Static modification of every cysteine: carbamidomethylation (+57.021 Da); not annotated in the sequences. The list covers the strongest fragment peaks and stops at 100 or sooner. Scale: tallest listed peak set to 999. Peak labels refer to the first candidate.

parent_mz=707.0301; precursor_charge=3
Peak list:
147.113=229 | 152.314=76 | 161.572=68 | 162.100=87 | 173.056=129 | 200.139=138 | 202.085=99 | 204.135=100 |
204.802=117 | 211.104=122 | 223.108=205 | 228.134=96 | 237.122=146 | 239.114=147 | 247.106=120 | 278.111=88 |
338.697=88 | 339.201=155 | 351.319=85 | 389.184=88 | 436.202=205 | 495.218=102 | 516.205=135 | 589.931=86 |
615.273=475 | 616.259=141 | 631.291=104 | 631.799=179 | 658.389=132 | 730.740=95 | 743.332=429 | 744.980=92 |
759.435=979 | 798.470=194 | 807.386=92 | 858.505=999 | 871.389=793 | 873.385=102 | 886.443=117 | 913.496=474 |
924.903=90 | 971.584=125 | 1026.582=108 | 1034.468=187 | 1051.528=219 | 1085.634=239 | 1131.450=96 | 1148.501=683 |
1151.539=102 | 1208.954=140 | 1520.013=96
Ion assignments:
- y8, 858.505
- y7, 759.435
- b7, 871.389
- b9, 1148.501
- b5, 615.273
- b6, 743.332
- y10, 1085.634
- y1, 147.113
- b7(2+), 436.202
- b8, 1034.468
- internal-VQ-CO, 200.139
- b4, 516.205
- y6, 658.389
- y9, 971.584
- b10(2+), 631.291
- y2, 204.135
- internal-VQ, 228.134
- internal-YN, 278.111
ID: DREDVQQYNIVTNLNLGK (confidence 99%)
Molecular formula: C90H147N27O32; Monoisotopic mass: 2118.0705 Da; Error: -1.0 ppm; Intensity explained: 59%; Bonds covered: 11 of 17; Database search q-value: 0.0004; Protein: Protein involved in gliding motility SprA (SAMN05444388_101261, A0A1M5G5I4); Taxon: Flavobacterium johnsoniae

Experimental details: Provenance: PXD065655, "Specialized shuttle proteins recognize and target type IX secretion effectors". The sample was sourced from Flavobacterium johnsoniae. Conditions of this sample: strain: CJ1827 (streptomycin-resistant derivative of ATCC 17061); material: cell lysate; medium: Casitone Yeast Extract (CYE); extract: anti-GFP co-immunoprecipitation after DSSO cross-linking. The sample was digested using trypsin. Which instrument? Q Exactive Plus. The peak lists were processed by MaxQuant, which moves fragments of known charge to their 1+ m/z.